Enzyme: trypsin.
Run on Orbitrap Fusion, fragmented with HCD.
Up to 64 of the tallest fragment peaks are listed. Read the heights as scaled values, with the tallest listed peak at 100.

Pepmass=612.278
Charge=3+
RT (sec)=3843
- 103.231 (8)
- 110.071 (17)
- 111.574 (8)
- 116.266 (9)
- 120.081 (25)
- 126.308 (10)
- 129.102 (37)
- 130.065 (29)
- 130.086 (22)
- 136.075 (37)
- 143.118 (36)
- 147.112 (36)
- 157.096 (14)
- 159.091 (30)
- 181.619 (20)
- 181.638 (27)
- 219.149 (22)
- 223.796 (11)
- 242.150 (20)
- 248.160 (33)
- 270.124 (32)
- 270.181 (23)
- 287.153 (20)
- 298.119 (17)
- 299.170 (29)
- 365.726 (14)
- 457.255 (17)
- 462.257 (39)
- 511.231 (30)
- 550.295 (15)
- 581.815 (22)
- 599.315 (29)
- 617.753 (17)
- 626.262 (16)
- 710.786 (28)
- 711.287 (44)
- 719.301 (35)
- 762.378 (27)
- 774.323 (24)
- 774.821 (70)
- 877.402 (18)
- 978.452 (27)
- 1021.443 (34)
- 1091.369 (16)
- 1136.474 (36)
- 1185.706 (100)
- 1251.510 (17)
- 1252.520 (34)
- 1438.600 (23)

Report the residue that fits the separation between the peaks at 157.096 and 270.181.
It works out to 113.085, which fits leucine or isoleucine (L/I) (residue mass 113.084).

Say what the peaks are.
147.112 (y1 +K) | 248.160 (y2 +T) | 462.257 (y4 +DV) | 599.315 (y5 +H) | 762.378 (y6 +Y) | 877.402 (y7 +D) | 1021.443 (y9 +GS) | 511.231 (y9++) | 1136.474 (y10 +D) | 1251.510 (y11 +D) | 626.262 (y11++) | 719.301 (y12++ +W) | 157.096 (b2 +VG) | 270.181 (b3 +I) | 130.086 (y1-NH3) | 617.753 (y11-NH3++) | 710.786 (y12-NH3++) | 774.323 (y13-H2O++) | 774.821 (y13-NH3++) | 129.102 (a2) | 242.150 (int. IQ) | 299.170 (int. GIQ) | 110.071 (H immonium) | 136.075 (Y immonium) | 159.091 (W immonium) | 711.287 (y12-NH3++ iso1)

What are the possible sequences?
- VGIQWDDGSDYHDVTK (0.99)

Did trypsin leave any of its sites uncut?
Missed sites: 0.

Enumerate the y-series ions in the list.
y1, y2, y4, y5, y6, y7, y9, y10, y11 and y12.